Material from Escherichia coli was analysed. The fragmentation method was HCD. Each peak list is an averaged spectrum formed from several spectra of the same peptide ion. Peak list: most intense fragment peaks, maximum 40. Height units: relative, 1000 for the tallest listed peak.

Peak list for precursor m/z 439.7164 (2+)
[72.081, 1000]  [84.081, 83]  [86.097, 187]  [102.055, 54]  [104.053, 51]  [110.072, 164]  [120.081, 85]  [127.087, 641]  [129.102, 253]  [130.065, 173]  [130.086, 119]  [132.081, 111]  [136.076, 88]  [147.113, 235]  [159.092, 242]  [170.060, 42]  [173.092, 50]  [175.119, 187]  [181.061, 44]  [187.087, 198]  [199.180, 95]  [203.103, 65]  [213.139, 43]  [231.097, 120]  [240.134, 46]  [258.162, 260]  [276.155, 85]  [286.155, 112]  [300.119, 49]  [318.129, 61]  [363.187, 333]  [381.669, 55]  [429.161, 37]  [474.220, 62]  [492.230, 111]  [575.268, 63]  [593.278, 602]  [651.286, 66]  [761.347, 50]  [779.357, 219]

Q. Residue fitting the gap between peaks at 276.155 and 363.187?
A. The peaks are 87.032 apart, matching serine (S) with residue mass 87.032.

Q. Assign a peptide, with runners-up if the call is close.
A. VWTESEK
ID confidence: almost certain, 99%
Could also be: none in contention

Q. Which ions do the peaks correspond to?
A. 72.081 (Imm-V) | 84.081 (Imm-K-17) | 102.055 (Imm-E) | 129.102 (y(1)-18) | 130.086 (y(1)-17) | 147.113 (y(1)) | 159.092 (Imm-W) | 203.103 (internal-TE-28) | 231.097 (internal-TE) | 258.162 (a(2)) | 276.155 (y(2)) | 286.155 (b(2)) | 300.119 (internal-TES-18) | 318.129 (internal-TES) | 363.187 (y(3)) | 381.669 (y(6)-17^2+) | 474.220 (y(4)-18) | 492.230 (y(4)) | 575.268 (y(5)-18) | 593.278 (y(5)) | 761.347 (y(6)-18) | 779.357 (y(6))

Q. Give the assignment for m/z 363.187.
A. Identity of m/z 363.187: y(3) - the last 3 residues (SEK), charge 1+.